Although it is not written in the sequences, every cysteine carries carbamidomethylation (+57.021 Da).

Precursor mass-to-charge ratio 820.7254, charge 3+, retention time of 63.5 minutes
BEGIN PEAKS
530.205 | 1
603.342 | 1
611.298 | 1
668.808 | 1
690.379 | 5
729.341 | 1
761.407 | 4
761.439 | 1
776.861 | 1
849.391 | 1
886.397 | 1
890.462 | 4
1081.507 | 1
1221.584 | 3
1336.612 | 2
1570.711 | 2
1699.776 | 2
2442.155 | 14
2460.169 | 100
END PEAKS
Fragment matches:
* 603.342 = y5
* 690.379 = y6 +S
* 761.407 = y7 +A
* 890.462 = y8 +E
* 530.205 = b5
* 729.341 = b7 +AK
* 1221.584 = b11
* 611.298 = b11^2
* 1336.612 = b12 +D
* 668.808 = b12^2
* 1570.711 = b14 +SF
* 1699.776 = b15 +E
* 776.861 = b14-H2O^2
* 2460.169 = p
Call: EGIDDAKHNLQDSFEASSEVLR
Conf.: 0.90
Mods: none
Molecular formula: C103H162N30O40
Theoretical neutral mass: 2459.1565 Da
Precursor error: -0.8 ppm
Explained intensity: 87%
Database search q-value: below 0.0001
Residues whose order the peaks leave open: E1-D5, A6-K7, H8-Q11, S13-F14, S18-R22

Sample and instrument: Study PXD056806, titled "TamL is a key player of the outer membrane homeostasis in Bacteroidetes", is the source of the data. Source species: Flavobacterium johnsoniae. Conditions of this sample: medium: CYE medium. The protease here was trypsin. MS/MS acquired on timsTOF Pro.